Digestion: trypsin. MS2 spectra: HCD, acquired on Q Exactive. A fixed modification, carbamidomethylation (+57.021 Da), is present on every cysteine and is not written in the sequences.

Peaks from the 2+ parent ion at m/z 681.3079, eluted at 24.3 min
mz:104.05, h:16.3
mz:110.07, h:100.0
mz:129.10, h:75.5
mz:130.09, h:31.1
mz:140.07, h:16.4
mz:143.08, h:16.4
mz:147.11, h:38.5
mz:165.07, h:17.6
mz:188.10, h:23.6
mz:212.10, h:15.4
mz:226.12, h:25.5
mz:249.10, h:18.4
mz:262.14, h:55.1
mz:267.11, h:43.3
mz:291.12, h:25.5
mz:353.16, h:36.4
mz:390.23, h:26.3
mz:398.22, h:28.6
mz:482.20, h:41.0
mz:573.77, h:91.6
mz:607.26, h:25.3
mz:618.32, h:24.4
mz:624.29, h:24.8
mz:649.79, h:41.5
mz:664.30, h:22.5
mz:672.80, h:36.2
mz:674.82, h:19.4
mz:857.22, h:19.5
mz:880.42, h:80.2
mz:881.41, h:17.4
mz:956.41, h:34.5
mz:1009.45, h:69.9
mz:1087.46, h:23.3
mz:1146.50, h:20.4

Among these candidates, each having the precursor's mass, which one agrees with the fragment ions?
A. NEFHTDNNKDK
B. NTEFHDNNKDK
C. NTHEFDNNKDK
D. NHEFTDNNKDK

C, i.e. NTHEFDNNKDK. How many b and y ions does each candidate match? 5 for A, 7 for B, 11 for C and 5 for D.

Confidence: 99%
Ions assigned: 110.07 imm. H; 129.10 y1-H2O; 130.09 y1-NH3; 147.11 y1; 188.10 a2; 249.10 int HE-H2O; 262.14 y2; 267.11 int HE; 353.16 b3; 390.23 y3; 482.20 b4; 573.77 y9++; 618.32 y5; 624.29 y10++; 672.80 precursor-NH3++; 880.42 y7; 1009.45 y8; 1146.50 y9